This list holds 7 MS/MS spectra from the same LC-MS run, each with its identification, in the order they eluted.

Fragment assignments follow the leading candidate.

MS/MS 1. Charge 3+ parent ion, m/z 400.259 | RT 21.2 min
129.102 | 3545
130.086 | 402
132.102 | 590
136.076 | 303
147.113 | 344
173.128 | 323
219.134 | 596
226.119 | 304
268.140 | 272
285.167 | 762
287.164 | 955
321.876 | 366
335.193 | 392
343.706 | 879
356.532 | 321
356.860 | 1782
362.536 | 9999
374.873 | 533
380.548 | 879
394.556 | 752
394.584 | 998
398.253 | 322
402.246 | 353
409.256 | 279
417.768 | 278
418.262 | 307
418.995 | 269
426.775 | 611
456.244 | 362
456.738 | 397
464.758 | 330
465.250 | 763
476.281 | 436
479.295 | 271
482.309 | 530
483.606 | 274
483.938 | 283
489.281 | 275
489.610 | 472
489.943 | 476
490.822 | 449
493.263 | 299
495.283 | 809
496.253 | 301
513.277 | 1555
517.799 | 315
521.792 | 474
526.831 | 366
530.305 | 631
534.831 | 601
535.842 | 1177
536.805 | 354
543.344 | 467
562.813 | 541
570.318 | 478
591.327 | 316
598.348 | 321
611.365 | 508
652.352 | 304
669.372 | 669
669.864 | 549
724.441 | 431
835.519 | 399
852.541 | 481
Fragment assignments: 535.842 -> y9^2, 394.584 -> precursor-NH3^3, 426.775 -> b7^2, 219.134 -> y2, 132.102 -> y1, 482.309 -> b8-NH3^2, 611.365 -> b5, 852.541 -> b7, 490.822 -> b8^2, 835.519 -> b7-NH3, 526.831 -> y9-H2O^2, 418.262 -> b7-NH3^2, 417.768 -> b7-H2O^2
Call: KQRPTKLKSL, probability 99%
Share of listed intensity explained: 16%
Source protein: 2'-5'-oligoadenylate synthase 1 (OAS1, P00973)
Precursor neutral mass: 1197.755 Da
Looks chimeric with: RQIDRQNRL, 3+, precursor 400.23. Ions: 285.167 -> b2, 398.253 -> b3, 402.246 -> y3, 513.277 -> b4, 530.305 -> y4

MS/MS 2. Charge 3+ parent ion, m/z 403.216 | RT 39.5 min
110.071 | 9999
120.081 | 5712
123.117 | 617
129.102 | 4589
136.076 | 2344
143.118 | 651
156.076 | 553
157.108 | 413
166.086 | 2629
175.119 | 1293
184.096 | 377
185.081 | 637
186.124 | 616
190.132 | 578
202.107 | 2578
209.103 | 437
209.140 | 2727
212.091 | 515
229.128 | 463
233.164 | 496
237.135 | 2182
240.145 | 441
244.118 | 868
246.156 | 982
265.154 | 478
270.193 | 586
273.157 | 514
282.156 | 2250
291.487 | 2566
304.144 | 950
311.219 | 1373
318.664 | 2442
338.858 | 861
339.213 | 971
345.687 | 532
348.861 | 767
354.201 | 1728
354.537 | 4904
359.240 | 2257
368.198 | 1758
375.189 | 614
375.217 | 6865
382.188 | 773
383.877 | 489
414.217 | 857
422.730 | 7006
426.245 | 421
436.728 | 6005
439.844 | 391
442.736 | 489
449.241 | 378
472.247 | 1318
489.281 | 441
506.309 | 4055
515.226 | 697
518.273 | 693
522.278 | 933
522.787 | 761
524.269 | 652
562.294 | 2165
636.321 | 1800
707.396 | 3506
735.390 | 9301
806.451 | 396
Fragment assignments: 110.071 -> imm(H), 735.390 -> b6, 436.728 -> b7^2, 120.081 -> imm(F), 707.396 -> a6, 166.086 -> y1, 318.664 -> b5^2, 636.321 -> b5, 368.198 -> b6^2, 472.247 -> b8^2, 522.278 -> b4, 270.193 -> b2, 265.154 -> y2
Call: RLHDNVHAVF, probability 99%
Share of listed intensity explained: 39%
Source protein: Rho-related GTP-binding protein RhoD (RHOD, O00212)
Precursor neutral mass: 1206.626 Da
Looks chimeric with: HVYDGKFLAR, 3+, precursor 402.55. Ions: 175.119 -> y1, 237.135 -> b2, 246.156 -> y2, 359.240 -> y3, 506.309 -> y4, 515.226 -> b4, 806.451 -> y7

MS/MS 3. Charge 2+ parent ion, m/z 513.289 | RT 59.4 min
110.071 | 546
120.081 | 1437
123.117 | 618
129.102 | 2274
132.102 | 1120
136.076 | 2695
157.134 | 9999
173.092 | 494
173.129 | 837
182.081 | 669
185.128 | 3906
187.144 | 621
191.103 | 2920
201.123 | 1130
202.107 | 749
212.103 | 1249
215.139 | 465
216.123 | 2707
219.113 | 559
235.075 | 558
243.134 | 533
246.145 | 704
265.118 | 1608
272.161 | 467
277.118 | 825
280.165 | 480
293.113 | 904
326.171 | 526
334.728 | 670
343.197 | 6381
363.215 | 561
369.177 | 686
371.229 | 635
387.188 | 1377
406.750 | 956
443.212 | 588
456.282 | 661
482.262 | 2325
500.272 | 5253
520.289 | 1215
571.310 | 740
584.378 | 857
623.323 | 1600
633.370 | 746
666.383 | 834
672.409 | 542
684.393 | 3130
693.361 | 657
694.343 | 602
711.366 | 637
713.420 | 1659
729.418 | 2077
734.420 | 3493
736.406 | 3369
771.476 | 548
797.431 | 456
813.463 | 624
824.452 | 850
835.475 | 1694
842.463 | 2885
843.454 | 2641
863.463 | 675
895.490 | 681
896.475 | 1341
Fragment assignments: 736.406 -> b6, 191.103 -> y2, 835.475 -> b7, 623.323 -> b5, 120.081 -> imm(F), 771.476 -> b7-CH4SO, 672.409 -> b6-CH4SO, 173.092 -> y2-H2O, 272.161 -> y3-H2O
Call: KM[Oxidation]TFVIVTA, probability 90%
Share of listed intensity explained: 14%
Source protein: Vasopressin V1a receptor (AVPR1A, P37288)
Precursor neutral mass: 1024.563 Da
Looks chimeric with: ALEEKIPNI, 2+, precursor 513.80. Ions: 132.102 -> y1, 185.128 -> b2, 246.145 -> y2, 343.197 -> y3, 443.212 -> b4, 456.282 -> y4, 571.310 -> b5, 584.378 -> y5, 684.393 -> b6, 713.420 -> y6, 842.463 -> y7, 895.490 -> b8

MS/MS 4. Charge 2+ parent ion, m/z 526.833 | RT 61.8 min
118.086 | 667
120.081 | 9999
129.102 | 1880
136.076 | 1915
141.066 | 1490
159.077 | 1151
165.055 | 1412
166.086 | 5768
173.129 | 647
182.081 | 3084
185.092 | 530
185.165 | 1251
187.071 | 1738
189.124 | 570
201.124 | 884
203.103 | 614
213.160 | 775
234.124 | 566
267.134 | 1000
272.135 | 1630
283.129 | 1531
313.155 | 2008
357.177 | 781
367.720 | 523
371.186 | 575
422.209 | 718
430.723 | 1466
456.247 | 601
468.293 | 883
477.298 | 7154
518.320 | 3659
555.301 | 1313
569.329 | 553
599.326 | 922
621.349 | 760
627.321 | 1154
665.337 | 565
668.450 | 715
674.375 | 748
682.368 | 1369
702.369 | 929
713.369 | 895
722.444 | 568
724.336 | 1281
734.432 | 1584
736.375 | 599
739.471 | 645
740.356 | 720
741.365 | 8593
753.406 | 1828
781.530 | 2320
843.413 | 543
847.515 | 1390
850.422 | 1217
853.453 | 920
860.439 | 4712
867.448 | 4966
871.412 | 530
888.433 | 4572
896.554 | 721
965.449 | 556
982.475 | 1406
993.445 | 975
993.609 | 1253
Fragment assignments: 518.320 -> precursor-NH3^2, 781.530 -> y7, 272.135 -> b2, 734.432 -> b6-NH3, 847.515 -> b7-NH3, 468.293 -> b8^2, 621.349 -> b5-NH3, 896.554 -> y8, 668.450 -> y6, 118.086 -> y1, 189.124 -> y2, 367.720 -> b6-NH3^2
Call: RDLPRLLAV, probability 90%
Share of listed intensity explained: 14%
Source protein: Mitochondrial tRNA methylthiotransferase CDK5RAP1 (CDK5RAP1, Q96SZ6)
Precursor neutral mass: 1051.651 Da
Looks chimeric with: ADNARVNFF, 2+, precursor 527.26. Ions: 166.086 -> y1, 187.071 -> b2, 313.155 -> y2, 627.321 -> b6, 682.368 -> y5, 741.365 -> b7, 753.406 -> y6, 867.448 -> y7, 888.433 -> b8, 982.475 -> y8

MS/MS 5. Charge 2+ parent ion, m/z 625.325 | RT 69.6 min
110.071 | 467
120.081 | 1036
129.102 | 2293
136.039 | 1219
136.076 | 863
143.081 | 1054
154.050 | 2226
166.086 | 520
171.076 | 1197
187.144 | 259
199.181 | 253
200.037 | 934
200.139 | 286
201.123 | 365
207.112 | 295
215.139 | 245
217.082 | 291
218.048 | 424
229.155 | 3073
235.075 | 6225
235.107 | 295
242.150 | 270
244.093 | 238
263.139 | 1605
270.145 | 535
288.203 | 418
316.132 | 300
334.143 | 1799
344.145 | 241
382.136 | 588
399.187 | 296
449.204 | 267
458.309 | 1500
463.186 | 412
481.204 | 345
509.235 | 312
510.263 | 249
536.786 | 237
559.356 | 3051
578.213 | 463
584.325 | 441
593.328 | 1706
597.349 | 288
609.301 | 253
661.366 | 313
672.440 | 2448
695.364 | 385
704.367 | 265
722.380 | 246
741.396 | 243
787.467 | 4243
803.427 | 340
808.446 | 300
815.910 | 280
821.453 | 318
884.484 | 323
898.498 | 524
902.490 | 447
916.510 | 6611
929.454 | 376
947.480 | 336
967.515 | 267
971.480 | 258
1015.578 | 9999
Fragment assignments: 1015.578 -> y9, 916.510 -> y8, 235.075 -> b2, 787.467 -> y7, 559.356 -> y5, 672.440 -> y6, 334.143 -> b3, 593.328 -> precursor-CH4SO^2, 458.309 -> y4, 171.076 -> b2-CH4SO, 270.145 -> b3-CH4SO, 898.498 -> y8-H2O, 578.213 -> b5, 288.203 -> y2, 463.186 -> b4, 316.132 -> b3-H2O, 399.187 -> b4-CH4SO, 187.144 -> IT-CO internal, 215.139 -> IT internal, 344.145 -> VED internal
Call: SM[Oxidation]VEDITGLRL, probability 99%
Share of listed intensity explained: 62%
Source protein: Desmoplakin (DSP, P15924)
Precursor neutral mass: 1248.635 Da

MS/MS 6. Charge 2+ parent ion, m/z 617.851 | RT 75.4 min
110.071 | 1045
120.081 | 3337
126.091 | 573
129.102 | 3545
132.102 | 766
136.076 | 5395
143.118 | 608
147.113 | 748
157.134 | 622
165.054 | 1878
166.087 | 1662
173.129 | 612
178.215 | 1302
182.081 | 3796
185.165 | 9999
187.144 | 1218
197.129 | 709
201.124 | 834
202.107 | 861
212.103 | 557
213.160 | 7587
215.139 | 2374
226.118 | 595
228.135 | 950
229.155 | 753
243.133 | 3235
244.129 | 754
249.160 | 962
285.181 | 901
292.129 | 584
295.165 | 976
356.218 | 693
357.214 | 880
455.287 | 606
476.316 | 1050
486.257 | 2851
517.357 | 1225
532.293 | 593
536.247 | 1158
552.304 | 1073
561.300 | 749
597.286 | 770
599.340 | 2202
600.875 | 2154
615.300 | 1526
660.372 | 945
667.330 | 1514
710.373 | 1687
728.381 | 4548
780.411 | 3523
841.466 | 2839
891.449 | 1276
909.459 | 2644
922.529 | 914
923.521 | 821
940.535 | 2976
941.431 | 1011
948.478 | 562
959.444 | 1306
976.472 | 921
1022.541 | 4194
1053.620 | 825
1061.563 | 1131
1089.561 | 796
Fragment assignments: 185.165 -> a2, 213.160 -> b2, 136.076 -> imm(Y), 1022.541 -> y8, 182.081 -> y1, 780.411 -> y6, 243.133 -> IE internal, 940.535 -> b8, 486.257 -> ELDK internal, 909.459 -> y7, 215.139 -> IE-CO internal, 667.330 -> y5, 891.449 -> y7-H2O, 552.304 -> y4, 295.165 -> y2, 922.529 -> b8-H2O, 357.214 -> LDK internal, 1053.620 -> b9, 244.129 -> DK internal, 356.218 -> IEL internal, 455.287 -> b4
Call: LVIELDKELY, probability 99%
Share of listed intensity explained: 52%
Source protein: SWI/SNF-related matrix-associated actin-dependent regulator of chromatin subfamily D member 2 (SMARCD2, Q92925)
Precursor neutral mass: 1233.687 Da

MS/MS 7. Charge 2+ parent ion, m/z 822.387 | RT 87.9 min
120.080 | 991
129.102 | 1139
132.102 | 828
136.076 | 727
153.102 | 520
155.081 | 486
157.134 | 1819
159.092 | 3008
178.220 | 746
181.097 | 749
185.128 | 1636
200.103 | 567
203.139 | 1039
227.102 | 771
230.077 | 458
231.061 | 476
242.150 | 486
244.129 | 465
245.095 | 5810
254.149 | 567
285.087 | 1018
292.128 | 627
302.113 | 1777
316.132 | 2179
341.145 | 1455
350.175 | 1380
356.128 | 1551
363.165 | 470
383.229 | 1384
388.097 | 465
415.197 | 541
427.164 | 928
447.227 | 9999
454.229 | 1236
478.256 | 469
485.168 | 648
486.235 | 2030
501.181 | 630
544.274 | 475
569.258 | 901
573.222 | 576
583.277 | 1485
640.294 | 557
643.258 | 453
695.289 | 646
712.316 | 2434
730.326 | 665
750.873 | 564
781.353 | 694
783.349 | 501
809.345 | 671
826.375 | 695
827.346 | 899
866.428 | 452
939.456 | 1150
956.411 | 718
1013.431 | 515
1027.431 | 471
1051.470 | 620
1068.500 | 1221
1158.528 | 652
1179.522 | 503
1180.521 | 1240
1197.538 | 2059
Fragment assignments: 447.227 -> y4, 245.095 -> PM[Oxidation] internal, 159.092 -> imm(W), 712.316 -> PENLEE internal, 316.132 -> PM[Oxidation]A internal, 1197.538 -> b10, 486.235 -> b4, 157.134 -> a2, 302.113 -> WD internal, 185.128 -> b2, 341.145 -> PEN internal, 383.229 -> y4-CH4SO, 350.175 -> y3, 1180.521 -> b10-NH3, 454.229 -> PENL internal, 1068.500 -> b9, 939.456 -> b8, 203.139 -> y2, 132.102 -> y1, 227.102 -> PE internal, 826.375 -> b7, 809.345 -> b7-NH3, 1158.528 -> y10, 1051.470 -> b9-NH3, 415.197 -> LWD internal, 1179.522 -> b10-H2O
Call: ALWDPENLEEPM[Oxidation]AL, probability 99%
Share of listed intensity explained: 65%
Source protein: Coronin-1B (CORO1B, Q9BR76)
Precursor neutral mass: 1642.759 Da

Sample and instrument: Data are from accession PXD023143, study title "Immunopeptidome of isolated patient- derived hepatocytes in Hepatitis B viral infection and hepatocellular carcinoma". The sample is from Homo sapiens. Sample conditions: extract: HLA-I bound peptides (immunoprecipitation). No digest: the peptides were measured without adding a protease. Instrument = Orbitrap Fusion Lumos; fragmentation = HCD.